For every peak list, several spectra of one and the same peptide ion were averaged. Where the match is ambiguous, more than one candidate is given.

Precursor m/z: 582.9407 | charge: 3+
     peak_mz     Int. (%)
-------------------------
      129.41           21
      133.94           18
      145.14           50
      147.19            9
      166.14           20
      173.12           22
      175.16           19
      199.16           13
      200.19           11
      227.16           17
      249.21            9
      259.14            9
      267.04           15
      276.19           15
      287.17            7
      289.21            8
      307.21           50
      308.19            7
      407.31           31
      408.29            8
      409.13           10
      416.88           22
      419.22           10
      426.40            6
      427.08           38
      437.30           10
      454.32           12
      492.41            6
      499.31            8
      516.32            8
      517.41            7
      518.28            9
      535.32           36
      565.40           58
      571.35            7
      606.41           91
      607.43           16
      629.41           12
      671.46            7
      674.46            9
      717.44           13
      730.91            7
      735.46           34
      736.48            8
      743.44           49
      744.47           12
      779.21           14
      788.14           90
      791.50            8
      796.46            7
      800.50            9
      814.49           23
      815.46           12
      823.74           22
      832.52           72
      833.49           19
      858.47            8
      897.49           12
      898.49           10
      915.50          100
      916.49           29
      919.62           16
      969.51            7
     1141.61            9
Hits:
1) TANIRDEDPEAQMTR [0.99]
PTMs: none; Elemental formula: C69H115N23O28S; Theoretical neutral mass: 1745.8003 Da; Backbone bonds with an ion: 13 of 14; Stretches of unproven order: R5-D6
Interpreted peaks: 145.14 is a2+; 173.12 is b2+; 175.16 is y1+; 259.14 is a3+ or y2-NH3+; 276.19 is y2+; 287.17 is b3+; 407.31 is y3+; 408.29 is y3+ isotope; 416.88 is y7++; 518.28 is y4-NH3+; 535.32 is y4+; 571.35 is b10++; 606.41 is y5+; 607.43 is y5+ isotope; 671.46 is b6+; 674.46 is y11++; 717.44 is y6-H2O+; 730.91 is y12++; 735.46 is y6+; 788.14 is y13++; 800.50 is b7+; 814.49 is y7-H2O+ or y14-H2O++; 823.74 is y14++; 832.52 is y7+; 833.49 is y7+ isotope; 897.49 is b8-H2O+; 915.50 is b8+; 916.49 is b8+ isotope; 1141.61 is b10+

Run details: The sample comes from Zea mays. These are HCD spectra. Fragment tolerance: 0.5 m/z.